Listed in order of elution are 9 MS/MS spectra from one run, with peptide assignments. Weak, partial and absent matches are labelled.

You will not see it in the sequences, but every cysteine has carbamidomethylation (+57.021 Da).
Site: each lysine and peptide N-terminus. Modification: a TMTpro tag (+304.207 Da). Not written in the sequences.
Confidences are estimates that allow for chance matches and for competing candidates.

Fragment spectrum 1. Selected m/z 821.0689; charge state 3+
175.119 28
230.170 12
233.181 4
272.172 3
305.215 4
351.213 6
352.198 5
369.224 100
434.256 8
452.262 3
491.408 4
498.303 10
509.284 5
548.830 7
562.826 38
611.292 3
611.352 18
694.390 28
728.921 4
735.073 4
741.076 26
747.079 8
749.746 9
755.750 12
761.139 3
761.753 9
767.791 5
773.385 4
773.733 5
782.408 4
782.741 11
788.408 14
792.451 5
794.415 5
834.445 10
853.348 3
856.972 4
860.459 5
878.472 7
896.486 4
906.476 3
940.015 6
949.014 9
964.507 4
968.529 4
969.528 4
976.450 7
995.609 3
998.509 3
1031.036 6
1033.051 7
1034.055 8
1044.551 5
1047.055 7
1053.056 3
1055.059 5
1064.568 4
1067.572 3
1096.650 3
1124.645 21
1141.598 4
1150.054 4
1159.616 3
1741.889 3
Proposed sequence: EKEEPPS(+79.97)PVETT(+79.97)PPR (prob. 0.90) or EKEEPPS(+79.97)PVET(+79.97)TPPR (prob. 0.05)
Ion assignments (best match): [(175.119, "y1"), (272.172, "y2"), (305.215, "cleaved tag"), (351.213, "y3-H2O"), (352.198, "y3-NH3"), (369.224, "y3"), (434.256, "b1"), (452.262, "y4-H3PO4"), (498.303, "b3++"), (562.826, "b4++"), (611.352, "b5++"), (694.390, "b7-H3PO4++"), (788.408, "precursor-H3PO4+++"), (792.451, "b9-H3PO4++"), (856.972, "b10-H3PO4++"), (878.472, "y8-H3PO4"), (976.450, "y8"), (995.609, "b3"), (1096.650, "a4"), (1124.645, "b4")]

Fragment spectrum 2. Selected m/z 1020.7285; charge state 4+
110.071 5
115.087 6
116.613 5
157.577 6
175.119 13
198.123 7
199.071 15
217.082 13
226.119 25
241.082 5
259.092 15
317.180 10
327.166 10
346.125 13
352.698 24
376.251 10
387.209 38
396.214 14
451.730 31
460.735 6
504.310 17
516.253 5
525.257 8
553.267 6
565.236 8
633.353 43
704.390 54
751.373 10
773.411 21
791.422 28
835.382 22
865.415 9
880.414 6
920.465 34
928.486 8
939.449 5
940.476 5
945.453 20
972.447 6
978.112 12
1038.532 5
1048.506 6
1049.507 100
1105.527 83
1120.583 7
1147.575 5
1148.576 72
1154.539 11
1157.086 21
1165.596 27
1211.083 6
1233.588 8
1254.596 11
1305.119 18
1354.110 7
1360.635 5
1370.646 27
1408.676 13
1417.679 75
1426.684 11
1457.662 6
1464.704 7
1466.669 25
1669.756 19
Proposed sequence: AGAEASEEVPQTSLSSARPGT(+79.97)PSDHQPQEATQFER (prob. 0.85) or AGAEASEEVPQTSLS(+79.97)SARPGTPSDHQPQEATQFER (prob. 0.05) or AGAEASEEVPQTSLSS(+79.97)ARPGTPSDHQPQEATQFER (prob. 0.05)
Ion assignments (best match): [(110.071, "imm. H"), (175.119, "y1"), (199.071, "int(SE-H2O)"), (217.082, "int(SE)"), (226.119, "y3++"), (241.082, "int(EE-H2O)"), (259.092, "int(EE)"), (327.166, "int(PQT)"), (346.125, "int(SEE)"), (376.251, "b1"), (504.310, "b3"), (553.267, "y9++"), (565.236, "int(PSDHQ)"), (633.353, "b4"), (704.390, "b5"), (751.373, "y6"), (773.411, "b6-H2O"), (791.422, "b6"), (835.382, "y14++"), (880.414, "y7"), (920.465, "b7"), (978.112, "y26+++"), (1038.532, "b18++"), (1049.507, "b8"), (1105.527, "y9"), (1120.583, "a9"), (1148.576, "b9"), (1154.539, "y21-H3PO4++"), (1157.086, "b21-H3PO4++"), (1211.083, "y22-H3PO4++"), (1233.588, "y10"), (1254.596, "b22++"), (1305.119, "y24-H3PO4++"), (1354.110, "y24++"), (1360.635, "precursor+++"), (1370.646, "y11"), (1417.679, "y26-H3PO4++"), (1457.662, "y26-H2O++"), (1466.669, "y26++"), (1669.756, "y14")]

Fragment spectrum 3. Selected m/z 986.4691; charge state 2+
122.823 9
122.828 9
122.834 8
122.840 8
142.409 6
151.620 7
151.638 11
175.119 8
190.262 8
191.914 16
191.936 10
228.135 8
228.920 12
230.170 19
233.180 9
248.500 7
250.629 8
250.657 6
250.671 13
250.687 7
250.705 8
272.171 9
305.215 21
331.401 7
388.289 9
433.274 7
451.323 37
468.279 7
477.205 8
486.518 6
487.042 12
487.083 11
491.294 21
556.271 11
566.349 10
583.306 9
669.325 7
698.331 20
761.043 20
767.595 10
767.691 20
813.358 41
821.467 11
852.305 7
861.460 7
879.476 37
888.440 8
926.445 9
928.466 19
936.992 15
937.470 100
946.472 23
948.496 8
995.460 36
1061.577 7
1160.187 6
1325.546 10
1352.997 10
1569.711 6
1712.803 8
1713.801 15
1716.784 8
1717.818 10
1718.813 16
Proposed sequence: YDDDIS(+79.97)PSEDK (prob. 0.90)
Ion assignments: [(305.215, "cleaved tag"), (451.323, "y1"), (468.279, "b1"), (566.349, "y2"), (583.306, "b2"), (698.331, "b3"), (813.358, "b4"), (861.460, "y5-H2O"), (879.476, "y5"), (926.445, "b5"), (937.470, "precursor-H3PO4++"), (948.496, "y6-H3PO4"), (995.460, "b6-H3PO4"), (1061.577, "y7-H3PO4")]

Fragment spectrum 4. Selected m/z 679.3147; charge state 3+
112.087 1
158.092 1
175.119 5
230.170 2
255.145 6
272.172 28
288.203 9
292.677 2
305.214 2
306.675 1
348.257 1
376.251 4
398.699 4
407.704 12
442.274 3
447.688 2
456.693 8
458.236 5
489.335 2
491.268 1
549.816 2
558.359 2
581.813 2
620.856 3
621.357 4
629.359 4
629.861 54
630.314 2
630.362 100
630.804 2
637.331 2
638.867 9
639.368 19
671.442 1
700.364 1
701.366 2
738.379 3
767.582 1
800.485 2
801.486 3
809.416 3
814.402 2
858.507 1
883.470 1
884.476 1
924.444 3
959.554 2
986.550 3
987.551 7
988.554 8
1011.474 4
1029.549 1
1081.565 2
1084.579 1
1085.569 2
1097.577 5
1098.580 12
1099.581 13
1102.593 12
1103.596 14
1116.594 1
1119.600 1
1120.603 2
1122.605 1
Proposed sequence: HS(+79.97)TSDLSDATFSDIR (prob. 0.55) or HST(+79.97)SDLSDATFSDIR (prob. 0.25) or HSTS(+79.97)DLSDATFSDIR (prob. 0.05)
Ion assignments (best match): [(112.087, "imm. R-NH3"), (158.092, "y1-NH3"), (175.119, "y1"), (288.203, "y2"), (305.214, "cleaved tag"), (306.675, "b3-H3PO4++"), (407.704, "b5-H3PO4++"), (442.274, "b1"), (447.688, "b5-H2O++"), (456.693, "b5++"), (637.331, "y5"), (738.379, "y6"), (809.416, "y7"), (814.402, "b5-H3PO4"), (924.444, "y8"), (1011.474, "y9")]

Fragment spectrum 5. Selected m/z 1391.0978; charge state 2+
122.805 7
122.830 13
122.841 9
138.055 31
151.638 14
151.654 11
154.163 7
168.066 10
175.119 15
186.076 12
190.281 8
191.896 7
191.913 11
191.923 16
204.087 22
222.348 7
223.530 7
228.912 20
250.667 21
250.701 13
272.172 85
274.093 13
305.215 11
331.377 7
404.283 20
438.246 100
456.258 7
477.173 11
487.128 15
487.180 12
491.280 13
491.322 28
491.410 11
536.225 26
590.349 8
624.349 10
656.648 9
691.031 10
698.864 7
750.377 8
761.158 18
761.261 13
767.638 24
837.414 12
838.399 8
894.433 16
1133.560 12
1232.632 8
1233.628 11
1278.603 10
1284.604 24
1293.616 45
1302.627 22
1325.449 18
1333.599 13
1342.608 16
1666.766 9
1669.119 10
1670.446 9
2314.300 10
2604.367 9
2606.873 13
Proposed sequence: VGECSGPAAVNNSS(+79.97)DTESVPS(+79.97)PR (prob. 0.40) or VGECSGPAAVNNS(+79.97)SDTESVPS(+79.97)PR (prob. 0.35) or VGECSGPAAVNNSSDT(+79.97)ESVPS(+79.97)PR (prob. 0.20)
Ion assignments (best match): [(175.119, "y1"), (272.172, "y2"), (305.215, "cleaved tag"), (404.283, "b1"), (438.246, "y4-H3PO4"), (536.225, "y4"), (590.349, "b3"), (624.349, "y6-H3PO4"), (750.377, "b4"), (837.414, "b5"), (894.433, "b6"), (1133.560, "b9"), (1232.632, "b10"), (1233.628, "b10 M+1")]

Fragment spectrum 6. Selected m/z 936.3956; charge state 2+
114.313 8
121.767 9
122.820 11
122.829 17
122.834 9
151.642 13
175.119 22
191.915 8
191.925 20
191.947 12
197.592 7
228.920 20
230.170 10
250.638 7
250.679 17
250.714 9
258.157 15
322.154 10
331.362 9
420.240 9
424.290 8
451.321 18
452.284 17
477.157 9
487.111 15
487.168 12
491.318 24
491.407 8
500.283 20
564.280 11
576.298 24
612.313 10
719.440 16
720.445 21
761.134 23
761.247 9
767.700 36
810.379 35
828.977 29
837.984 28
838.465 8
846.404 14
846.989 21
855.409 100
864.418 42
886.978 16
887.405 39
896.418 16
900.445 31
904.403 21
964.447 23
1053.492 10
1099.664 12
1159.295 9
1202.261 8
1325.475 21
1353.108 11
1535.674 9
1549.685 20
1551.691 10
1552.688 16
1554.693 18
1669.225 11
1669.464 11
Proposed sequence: FCES(+79.97)PTSDLEM(+15.99)R (prob. 0.99)
Ion assignments: [(175.119, "y1"), (258.157, "y2-CH4SO"), (322.154, "y2"), (424.290, "a1"), (452.284, "b1"), (500.283, "y4-CH4SO"), (564.280, "y4"), (612.313, "b2"), (810.379, "b4-H3PO4"), (887.405, "precursor-H3PO4++"), (900.445, "y8-CH4SO"), (904.403, "precursor-CH4SO++"), (964.447, "y8")]

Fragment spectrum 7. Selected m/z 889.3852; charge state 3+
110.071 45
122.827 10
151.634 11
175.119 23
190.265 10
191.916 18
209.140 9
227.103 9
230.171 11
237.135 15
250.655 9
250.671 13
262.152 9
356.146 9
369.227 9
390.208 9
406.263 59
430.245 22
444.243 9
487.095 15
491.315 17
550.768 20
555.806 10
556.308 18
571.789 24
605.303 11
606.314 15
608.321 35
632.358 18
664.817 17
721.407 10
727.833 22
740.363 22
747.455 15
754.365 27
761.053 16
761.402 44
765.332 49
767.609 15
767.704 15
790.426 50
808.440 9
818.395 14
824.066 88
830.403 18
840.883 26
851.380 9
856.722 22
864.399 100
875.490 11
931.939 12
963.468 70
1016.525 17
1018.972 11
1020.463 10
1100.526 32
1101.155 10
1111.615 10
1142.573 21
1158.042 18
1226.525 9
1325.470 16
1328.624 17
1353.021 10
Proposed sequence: TSDLS(+79.97)PEGS(+79.97)PMHVVCSQQSR (prob. 0.99)
Ion assignments: [(110.071, "imm. H"), (175.119, "y1"), (209.140, "int(HV-CO)"), (227.103, "int(PE)"), (237.135, "int(HV)"), (262.152, "y2"), (390.208, "y3"), (406.263, "b1"), (550.768, "y9++"), (605.303, "y5"), (608.321, "b3"), (664.817, "y11++"), (721.407, "b4"), (727.833, "y13-H3PO4++"), (765.332, "y6"), (790.426, "b5-H3PO4"), (840.883, "y15-H3PO4++"), (856.722, "precursor-H3PO4+++"), (864.399, "y7"), (963.468, "y8"), (1016.525, "b7-H3PO4"), (1100.526, "y9"), (1328.624, "y11")]

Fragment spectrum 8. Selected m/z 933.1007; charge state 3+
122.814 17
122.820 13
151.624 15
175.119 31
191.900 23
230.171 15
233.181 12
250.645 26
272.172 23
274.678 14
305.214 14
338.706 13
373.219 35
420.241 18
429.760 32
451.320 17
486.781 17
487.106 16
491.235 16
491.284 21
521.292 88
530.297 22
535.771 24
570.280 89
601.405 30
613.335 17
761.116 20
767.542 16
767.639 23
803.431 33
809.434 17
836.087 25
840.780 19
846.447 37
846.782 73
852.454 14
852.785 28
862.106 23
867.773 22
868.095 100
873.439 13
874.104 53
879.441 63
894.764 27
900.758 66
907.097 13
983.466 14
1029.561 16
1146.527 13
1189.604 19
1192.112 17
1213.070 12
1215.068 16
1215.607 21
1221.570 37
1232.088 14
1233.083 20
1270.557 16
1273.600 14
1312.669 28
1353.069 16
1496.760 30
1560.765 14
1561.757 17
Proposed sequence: SRQS(+79.97)LNS(+79.97)PSPGETEM(+15.99)DLLVTR (prob. 0.85)
Ion assignments: [(175.119, "y1"), (274.678, "b2++"), (305.214, "cleaved tag"), (338.706, "b3++"), (373.219, "b4-H3PO4++"), (429.760, "b5-H3PO4++"), (486.781, "b6-H3PO4++"), (535.771, "b6++"), (570.280, "b7-H3PO4++"), (601.405, "y5"), (846.447, "y7-NH3"), (1029.561, "y9-CH4SO"), (1312.669, "y12-CH4SO"), (1496.760, "y14-CH4SO"), (1560.765, "y14"), (1561.757, "y14 M+1")]

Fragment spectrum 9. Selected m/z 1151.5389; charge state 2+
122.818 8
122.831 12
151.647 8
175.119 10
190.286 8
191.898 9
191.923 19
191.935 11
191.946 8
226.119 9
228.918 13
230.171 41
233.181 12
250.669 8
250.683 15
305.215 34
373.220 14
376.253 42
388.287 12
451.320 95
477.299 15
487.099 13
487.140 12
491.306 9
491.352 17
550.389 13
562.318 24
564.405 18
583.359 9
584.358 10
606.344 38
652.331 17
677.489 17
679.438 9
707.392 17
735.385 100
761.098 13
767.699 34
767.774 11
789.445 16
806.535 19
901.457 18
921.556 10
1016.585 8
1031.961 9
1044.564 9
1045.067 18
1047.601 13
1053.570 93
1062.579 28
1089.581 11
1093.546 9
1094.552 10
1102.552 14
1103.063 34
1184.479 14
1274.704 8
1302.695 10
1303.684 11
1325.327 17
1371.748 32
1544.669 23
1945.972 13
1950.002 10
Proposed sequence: ATEEPS(+79.97)GTGS(+79.97)DELIK (prob. 0.75) or ATEEPSGT(+79.97)GS(+79.97)DELIK (prob. 0.20) or ATEEPS(+79.97)GT(+79.97)GSDELIK (prob. 0.05)
Ion assignments (best match): [(305.215, "cleaved tag"), (376.253, "b1"), (451.320, "y1"), (477.299, "b2"), (564.405, "y2"), (606.344, "b3"), (652.331, "y9++"), (677.489, "y3"), (707.392, "a4"), (735.385, "b4"), (806.535, "y4"), (901.457, "b6-H3PO4"), (921.556, "y5"), (1047.601, "y7-H3PO4"), (1102.552, "precursor-H3PO4++"), (1103.063, "precursor-H3PO4++ M+1")]

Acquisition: In terms of species, the sample is from Mus musculus. The study characterises knock-in mice carrying a human autism-linked Dyrk1a frameshift mutation (I48K) and tests whether early chronic lithium treatment rescues their phenotypes. Whole-brain phospho-proteomes were compared between wild-type and mutant mice, vehicle- or lithium-treated, at postnatal day 21. Only two fraction runs are deposited, so each run likely holds several conditions. The protein sample was treated with trypsin for digestion. Instrument: Orbitrap Fusion; fragmentation: HCD.